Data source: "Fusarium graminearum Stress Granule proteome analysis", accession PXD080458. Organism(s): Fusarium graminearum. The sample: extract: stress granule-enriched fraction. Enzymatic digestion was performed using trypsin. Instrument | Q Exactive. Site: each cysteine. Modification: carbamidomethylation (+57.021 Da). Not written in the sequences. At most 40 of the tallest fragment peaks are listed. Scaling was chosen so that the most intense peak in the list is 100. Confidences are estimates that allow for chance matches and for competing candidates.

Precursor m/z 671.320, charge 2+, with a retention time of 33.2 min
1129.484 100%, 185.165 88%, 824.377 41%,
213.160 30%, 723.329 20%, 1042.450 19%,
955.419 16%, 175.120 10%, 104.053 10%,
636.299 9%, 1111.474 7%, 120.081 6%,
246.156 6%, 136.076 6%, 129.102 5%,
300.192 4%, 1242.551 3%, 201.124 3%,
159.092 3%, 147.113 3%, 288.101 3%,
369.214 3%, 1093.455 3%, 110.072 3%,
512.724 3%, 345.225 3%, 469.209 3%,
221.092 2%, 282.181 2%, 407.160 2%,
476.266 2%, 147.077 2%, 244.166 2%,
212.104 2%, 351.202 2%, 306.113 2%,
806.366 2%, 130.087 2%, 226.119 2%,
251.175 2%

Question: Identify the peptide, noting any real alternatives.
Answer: VISSMTSCMVAR - 99%

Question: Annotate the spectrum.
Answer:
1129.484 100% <y10>, 185.165 88% <a2>, 824.377 41% <y7>,
213.160 30% <b2>, 723.329 20% <y6>, 1042.450 19% <y9>,
955.419 16% <y8>, 175.120 10% <y1>, 104.053 10% <Imm-M>,
636.299 9% <y5>, 1111.474 7% <y10-H2O>, 120.081 6% <?>,
246.156 6% <y2>, 136.076 6% <?>, 129.102 5% <?>,
300.192 4% <b3>, 1242.551 3% <?>, 201.124 3% <internal-IS>,
159.092 3% <?>, 147.113 3% <?>, 288.101 3% <internal-SSM-H2O>,
369.214 3% <b4-H2O>, 1093.455 3% <?>, 110.072 3% <?>,
512.724 3% <y9-H2O^2>, 345.225 3% <y3>, 469.209 3% <y8-H2O^2>,
221.092 2% <?>, 282.181 2% <b3-H2O>, 407.160 2% <internal-SSMT>,
476.266 2% <y4>, 147.077 2% <?>, 244.166 2% <?>,
212.104 2% <?>, 351.202 2% <?>, 306.113 2% <internal-SSM>,
806.366 2% <y7-H2O>, 130.087 2% <?>, 226.119 2% <?>,
251.175 2% <?>